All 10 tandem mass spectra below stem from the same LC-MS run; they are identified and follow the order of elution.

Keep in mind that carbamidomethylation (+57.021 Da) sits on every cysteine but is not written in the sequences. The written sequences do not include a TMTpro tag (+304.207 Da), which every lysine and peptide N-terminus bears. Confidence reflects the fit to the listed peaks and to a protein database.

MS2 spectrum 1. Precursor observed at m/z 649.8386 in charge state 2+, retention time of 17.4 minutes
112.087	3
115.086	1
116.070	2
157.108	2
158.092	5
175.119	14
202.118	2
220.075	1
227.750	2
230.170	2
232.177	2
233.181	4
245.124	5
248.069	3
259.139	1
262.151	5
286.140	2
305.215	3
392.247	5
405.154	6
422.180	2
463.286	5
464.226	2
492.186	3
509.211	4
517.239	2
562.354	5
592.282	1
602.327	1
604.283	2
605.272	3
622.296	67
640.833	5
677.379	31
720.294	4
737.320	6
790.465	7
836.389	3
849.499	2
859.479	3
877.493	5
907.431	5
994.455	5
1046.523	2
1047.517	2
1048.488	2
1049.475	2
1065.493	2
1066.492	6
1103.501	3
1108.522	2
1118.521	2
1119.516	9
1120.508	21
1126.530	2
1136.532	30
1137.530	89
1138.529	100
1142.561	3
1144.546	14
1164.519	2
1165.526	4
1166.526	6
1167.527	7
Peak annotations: 175.119 (y1) | 262.151 (y2) | 422.180 (y3) | 509.211 (y4) | 622.296 (y5) | 737.320 (y6) | 836.389 (y7) | 907.431 (y8) | 392.247 (b1) | 463.286 (b2) | 562.354 (b3) | 677.379 (b4) | 790.465 (b5) | 877.493 (b6) | 157.108 (y1-H2O) | 158.092 (y1-NH3) | 245.124 (y2-NH3) | 405.154 (y3-NH3) | 492.186 (y4-NH3) | 604.283 (y5-H2O) | 605.272 (y5-NH3) | 720.294 (y6-NH3) | 859.479 (b6-H2O) | 849.499 (a6) | 640.833 (p-H2O 2+) | 286.140 (AVD internal) | 112.087 (Imm-R-NH3) | 305.215 (intact tag)
Proposed peptides:
#1 SAVDLSCSR: almost certain
Theoretical neutral mass: 1297.6621 Da | Intensity explained: 38% | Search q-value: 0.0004 | Source protein: Plakophilin-3 (PKP3, Q9Y446)

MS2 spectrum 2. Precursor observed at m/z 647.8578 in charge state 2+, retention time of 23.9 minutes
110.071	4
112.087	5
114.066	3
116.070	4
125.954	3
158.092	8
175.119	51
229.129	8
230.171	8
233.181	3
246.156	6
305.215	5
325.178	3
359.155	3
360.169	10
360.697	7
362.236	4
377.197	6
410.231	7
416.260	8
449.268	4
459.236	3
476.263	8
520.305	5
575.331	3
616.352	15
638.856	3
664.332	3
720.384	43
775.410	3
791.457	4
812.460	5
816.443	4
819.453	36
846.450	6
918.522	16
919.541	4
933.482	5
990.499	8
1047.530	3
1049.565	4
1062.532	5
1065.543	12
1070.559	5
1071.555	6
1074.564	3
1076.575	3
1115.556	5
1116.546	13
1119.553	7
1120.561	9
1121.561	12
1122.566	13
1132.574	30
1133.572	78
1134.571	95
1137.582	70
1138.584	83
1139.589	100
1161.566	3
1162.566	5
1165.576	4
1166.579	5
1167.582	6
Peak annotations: 175.119 (y1) | 246.156 (y2) | 377.197 (y3) | 476.263 (y4) | 575.331 (y5) | 775.410 (y7) | 846.450 (y8) | 933.482 (y9) | 362.236 (b1) | 449.268 (b2) | 520.305 (b3) | 720.384 (b5) | 819.453 (b6) | 918.522 (b7) | 1049.565 (b8) | 158.092 (y1-NH3) | 229.129 (y2-NH3) | 360.169 (y3-NH3) | 459.236 (y4-NH3) | 791.457 (a6) | 638.856 (p-H2O 2+) | 359.155 (SAEA internal) | 112.087 (Imm-R-NH3) | 305.215 (intact tag)
Proposed peptides:
#1 GSAEAVVMAR: almost certain
Theoretical neutral mass: 1293.7036 Da | Intensity explained: 27% | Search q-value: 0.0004 | Source protein: NEDD4-binding protein 1 (N4BP1, O75113)

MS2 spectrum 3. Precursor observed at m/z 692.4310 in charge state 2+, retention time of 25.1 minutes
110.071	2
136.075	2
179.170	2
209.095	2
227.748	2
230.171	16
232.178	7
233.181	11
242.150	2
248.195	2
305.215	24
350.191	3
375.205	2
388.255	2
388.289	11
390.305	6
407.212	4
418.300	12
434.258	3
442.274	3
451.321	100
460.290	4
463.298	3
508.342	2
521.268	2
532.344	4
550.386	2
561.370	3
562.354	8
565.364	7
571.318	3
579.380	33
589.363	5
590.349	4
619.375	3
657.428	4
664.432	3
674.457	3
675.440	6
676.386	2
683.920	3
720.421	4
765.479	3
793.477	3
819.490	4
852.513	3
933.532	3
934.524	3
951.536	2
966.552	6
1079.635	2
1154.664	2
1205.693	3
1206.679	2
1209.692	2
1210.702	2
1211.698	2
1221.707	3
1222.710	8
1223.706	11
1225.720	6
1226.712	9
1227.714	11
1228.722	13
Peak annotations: 451.321 (y1) | 565.364 (y2) | 664.432 (y3) | 765.479 (y4) | 852.513 (y5) | 966.552 (y6) | 418.300 (b1) | 532.344 (b2) | 619.375 (b3) | 720.421 (b4) | 819.490 (b5) | 933.532 (b6) | 390.305 (a1) | 683.920 (p-NH3 2+) | 305.215 (intact tag)
Proposed peptides:
#1 INSTVNK: highly likely
Theoretical neutral mass: 1382.8379 Da | Intensity explained: 44% | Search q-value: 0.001 | Source protein: UPF0547 protein C16orf87 (C16orf87, Q6PH81)

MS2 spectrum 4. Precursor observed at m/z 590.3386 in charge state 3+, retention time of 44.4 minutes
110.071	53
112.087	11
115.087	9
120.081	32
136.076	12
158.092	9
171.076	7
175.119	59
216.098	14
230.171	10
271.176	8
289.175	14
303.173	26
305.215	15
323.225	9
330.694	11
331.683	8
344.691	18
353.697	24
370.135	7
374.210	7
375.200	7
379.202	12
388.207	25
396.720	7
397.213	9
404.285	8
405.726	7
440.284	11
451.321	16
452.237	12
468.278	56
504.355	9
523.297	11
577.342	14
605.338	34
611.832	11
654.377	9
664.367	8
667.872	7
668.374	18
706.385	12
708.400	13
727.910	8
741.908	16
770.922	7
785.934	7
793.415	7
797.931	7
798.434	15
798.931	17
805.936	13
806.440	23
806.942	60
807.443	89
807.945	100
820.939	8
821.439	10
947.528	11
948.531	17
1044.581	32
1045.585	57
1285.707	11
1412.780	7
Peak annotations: 175.119 (y1) | 947.528 (y8) | 1044.581 (y9) | 468.278 (b1) | 667.872 (b9 2+) | 158.092 (y1-NH3) | 271.176 (y2-NH3) | 708.400 (b3-NH3) | 440.284 (a1) | 112.087 (Imm-R-NH3) | 120.081 (Imm-F) | 136.076 (Imm-Y) | 305.215 (intact tag)
Proposed peptides:
#1 YTRPPNTSLFIR: highly likely
Theoretical neutral mass: 1767.9956 Da | Intensity explained: 23% | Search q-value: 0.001 | Source protein: Serine/arginine-rich splicing factor 12 (SRSF12, Q8WXF0)

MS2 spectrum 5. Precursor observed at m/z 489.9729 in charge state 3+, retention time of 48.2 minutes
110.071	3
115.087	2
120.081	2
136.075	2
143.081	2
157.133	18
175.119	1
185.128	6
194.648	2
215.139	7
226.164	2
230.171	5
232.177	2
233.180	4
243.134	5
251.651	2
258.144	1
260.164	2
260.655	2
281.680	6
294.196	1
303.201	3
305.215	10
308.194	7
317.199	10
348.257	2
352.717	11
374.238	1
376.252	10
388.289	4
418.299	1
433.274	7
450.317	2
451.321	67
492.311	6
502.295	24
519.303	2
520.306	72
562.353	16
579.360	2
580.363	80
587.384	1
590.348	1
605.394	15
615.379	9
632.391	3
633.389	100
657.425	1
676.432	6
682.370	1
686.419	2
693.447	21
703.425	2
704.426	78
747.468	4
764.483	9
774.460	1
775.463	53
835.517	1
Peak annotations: 451.321 (y1) | 226.164 (y1 2+) | 580.363 (y2) | 693.447 (y3) | 764.483 (y4) | 835.517 (y5) | 376.252 (b1) | 433.274 (b2) | 520.306 (b3) | 633.389 (b4) | 704.426 (b5) | 775.463 (b6) | 562.353 (y2-H2O) | 281.680 (y2-H2O 2+) | 502.295 (b3-H2O) | 615.379 (b4-H2O) | 686.419 (b5-H2O) | 348.257 (a1) | 492.311 (a3) | 605.394 (a4) | 676.432 (a5) | 747.468 (a6) | 115.087 (AA-CO internal) | 143.081 (AA internal) | 157.133 (LA-CO internal) | 185.128 (LA internal) | 215.139 (LE-CO internal) | 243.134 (LE internal) | 258.144 (GSL internal) | 305.215 (intact tag)
Proposed peptides:
#1 AGSLAALEK: almost certain
Theoretical neutral mass: 1466.8954 Da | Intensity explained: 89% | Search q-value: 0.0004 | Source protein: Smoothelin (SMTN, P53814)

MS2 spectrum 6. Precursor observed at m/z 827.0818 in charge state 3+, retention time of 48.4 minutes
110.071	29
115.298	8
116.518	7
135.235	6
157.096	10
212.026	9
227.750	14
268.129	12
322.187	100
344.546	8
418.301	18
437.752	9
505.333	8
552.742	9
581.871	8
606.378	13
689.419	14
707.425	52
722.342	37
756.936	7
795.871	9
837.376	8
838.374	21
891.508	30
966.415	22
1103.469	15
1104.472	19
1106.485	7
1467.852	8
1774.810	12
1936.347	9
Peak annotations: 322.187 (y2) | 722.342 (y6) | 837.376 (y7) | 966.415 (y8) | 1103.469 (y9) | 838.374 (y15 2+) | 418.301 (b1) | 505.333 (b2) | 606.378 (b3) | 707.425 (b4) | 891.508 (b6) | 689.419 (b4-H2O) | 157.096 (GV internal) | 110.071 (Imm-H) | 1104.472 (y9 M+1)
Proposed peptides:
#1 LSTTPSPTSSLHEDGVEDFR: almost certain
Theoretical neutral mass: 2478.2199 Da | Intensity explained: 73% | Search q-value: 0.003 | Source protein: TOX high mobility group box family member 4 (TOX4, O94842)

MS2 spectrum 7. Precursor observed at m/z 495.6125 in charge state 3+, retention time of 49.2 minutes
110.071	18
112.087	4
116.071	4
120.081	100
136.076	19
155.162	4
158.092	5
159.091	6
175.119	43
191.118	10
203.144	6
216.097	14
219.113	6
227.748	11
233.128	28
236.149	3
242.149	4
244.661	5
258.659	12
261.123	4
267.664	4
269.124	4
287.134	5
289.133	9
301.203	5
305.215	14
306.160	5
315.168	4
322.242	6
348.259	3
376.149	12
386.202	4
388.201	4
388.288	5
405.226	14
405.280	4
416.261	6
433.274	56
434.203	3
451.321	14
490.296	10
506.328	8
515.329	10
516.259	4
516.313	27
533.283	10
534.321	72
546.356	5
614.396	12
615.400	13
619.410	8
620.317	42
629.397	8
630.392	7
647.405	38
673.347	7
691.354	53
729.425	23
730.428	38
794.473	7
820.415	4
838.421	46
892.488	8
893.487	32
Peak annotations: 175.119 (y1) | 306.160 (y2) | 405.226 (y3) | 533.283 (y4) | 620.317 (y5) | 691.354 (y6) | 838.421 (y7) | 433.274 (b1) | 534.321 (b2) | 647.405 (b3) | 794.473 (b4) | 158.092 (y1-NH3) | 289.133 (y2-NH3) | 388.201 (y3-NH3) | 516.259 (y4-NH3) | 673.347 (y6-H2O) | 820.415 (y7-H2O) | 516.313 (b2-H2O) | 629.397 (b3-H2O) | 405.280 (a1) | 506.328 (a2) | 619.410 (a3) | 191.118 (FA-CO internal) | 216.097 (SQ internal) | 219.113 (FA internal) | 269.124 (ASQ-H2O internal) | 287.134 (ASQ internal) | 315.168 (SQV internal) | 386.202 (ASQV internal) | 434.203 (FASQ internal) | 112.087 (Imm-R-NH3) | 120.081 (Imm-F) | 305.215 (intact tag)
Proposed peptides:
#1 QTLFASQVMR: almost certain
Theoretical neutral mass: 1483.8142 Da | Intensity explained: 65% | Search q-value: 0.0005 | Source protein: Cytosolic purine 5'-nucleotidase (NT5C2, P49902)

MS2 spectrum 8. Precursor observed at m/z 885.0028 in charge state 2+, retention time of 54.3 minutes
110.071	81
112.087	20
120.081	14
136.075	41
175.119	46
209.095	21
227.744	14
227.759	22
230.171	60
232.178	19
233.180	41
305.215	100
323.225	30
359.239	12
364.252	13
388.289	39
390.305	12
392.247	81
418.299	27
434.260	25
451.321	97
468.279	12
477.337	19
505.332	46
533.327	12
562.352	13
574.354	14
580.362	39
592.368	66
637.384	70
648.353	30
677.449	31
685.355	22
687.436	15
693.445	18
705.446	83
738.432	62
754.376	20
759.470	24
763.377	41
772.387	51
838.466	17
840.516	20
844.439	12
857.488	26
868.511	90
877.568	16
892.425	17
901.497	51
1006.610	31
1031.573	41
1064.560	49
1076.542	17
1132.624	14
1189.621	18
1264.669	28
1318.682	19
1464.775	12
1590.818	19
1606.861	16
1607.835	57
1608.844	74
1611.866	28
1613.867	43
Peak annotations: 451.321 (y1) | 580.362 (y2) | 637.384 (y3) | 738.432 (y4) | 901.497 (y5) | 1064.560 (y6) | 1264.669 (y8) | 392.247 (b1) | 505.332 (b2) | 592.368 (b3) | 705.446 (b4) | 868.511 (b5) | 1031.573 (b6) | 1132.624 (b7) | 1318.682 (b9) | 562.352 (y2-H2O) | 574.354 (b3-H2O) | 687.436 (b4-H2O) | 364.252 (a1) | 477.337 (a2) | 677.449 (a4) | 840.516 (a5) | 136.075 (Imm-Y) | 305.215 (intact tag)
Proposed peptides:
#1 SISLYYTGEK: almost certain
Theoretical neutral mass: 1767.9904 Da | Intensity explained: 50% | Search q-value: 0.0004 | Source protein: Nucleolin (NCL, P19338)

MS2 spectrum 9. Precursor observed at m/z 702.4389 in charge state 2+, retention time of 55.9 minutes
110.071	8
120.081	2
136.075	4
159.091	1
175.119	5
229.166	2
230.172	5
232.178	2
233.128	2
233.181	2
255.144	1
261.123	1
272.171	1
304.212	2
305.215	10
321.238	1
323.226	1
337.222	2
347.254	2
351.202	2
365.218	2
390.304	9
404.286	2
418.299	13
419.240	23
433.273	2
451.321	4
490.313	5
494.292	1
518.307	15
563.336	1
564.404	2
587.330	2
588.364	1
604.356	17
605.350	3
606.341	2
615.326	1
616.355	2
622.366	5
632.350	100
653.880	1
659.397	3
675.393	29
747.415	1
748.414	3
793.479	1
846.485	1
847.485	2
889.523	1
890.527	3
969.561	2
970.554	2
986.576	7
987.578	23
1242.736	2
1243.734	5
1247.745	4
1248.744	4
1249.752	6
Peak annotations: 175.119 (y1) | 272.171 (y2) | 622.366 (y6) | 889.523 (y9) | 986.576 (y10) | 418.299 (b1) | 255.144 (y2-NH3) | 390.304 (a1) | 305.215 (intact tag)
Proposed peptides:
#1 IPPGIPPGVPR: highly likely
Theoretical neutral mass: 1402.8621 Da | Intensity explained: 14% | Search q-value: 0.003 | Source protein: Isoform 5 of Dynamin-2 (DNM2, P50570-5)

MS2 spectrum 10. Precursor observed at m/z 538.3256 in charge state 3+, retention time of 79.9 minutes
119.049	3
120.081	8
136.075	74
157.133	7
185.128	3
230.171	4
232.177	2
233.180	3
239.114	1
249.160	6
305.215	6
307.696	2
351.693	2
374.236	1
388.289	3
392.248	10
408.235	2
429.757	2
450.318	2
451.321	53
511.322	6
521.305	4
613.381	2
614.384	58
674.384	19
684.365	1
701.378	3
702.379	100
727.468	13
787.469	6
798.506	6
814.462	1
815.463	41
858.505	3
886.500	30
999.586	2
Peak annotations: 451.321 (y1) | 614.384 (y2) | 307.696 (y2 2+) | 727.468 (y3) | 798.506 (y4) | 392.248 (b1) | 702.379 (b3) | 815.463 (b4) | 886.500 (b5) | 999.586 (b6) | 521.305 (b2-H2O) | 684.365 (b3-H2O) | 511.322 (a2) | 674.384 (a3) | 787.469 (a4) | 858.505 (a5) | 157.133 (LA-CO internal) | 185.128 (LA internal) | 120.081 (Imm-F) | 136.075 (Imm-Y) | 305.215 (intact tag)
Proposed peptides:
#1 SFYLALYK: almost certain
Theoretical neutral mass: 1611.9522 Da | Intensity explained: 93% | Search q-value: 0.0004 | Source protein: Ribosome quality control complex subunit TCF25 (TCF25, Q9BQ70)

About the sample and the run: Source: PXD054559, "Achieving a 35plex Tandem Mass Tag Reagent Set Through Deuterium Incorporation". The biological material was derived from Homo sapiens. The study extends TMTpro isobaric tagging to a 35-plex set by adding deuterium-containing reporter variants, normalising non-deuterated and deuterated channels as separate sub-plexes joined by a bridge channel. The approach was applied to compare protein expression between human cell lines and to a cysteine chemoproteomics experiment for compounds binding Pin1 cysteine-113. Sample conditions: material: cells. Cleavage enzyme: trypsin. MS/MS fragmentation: HCD.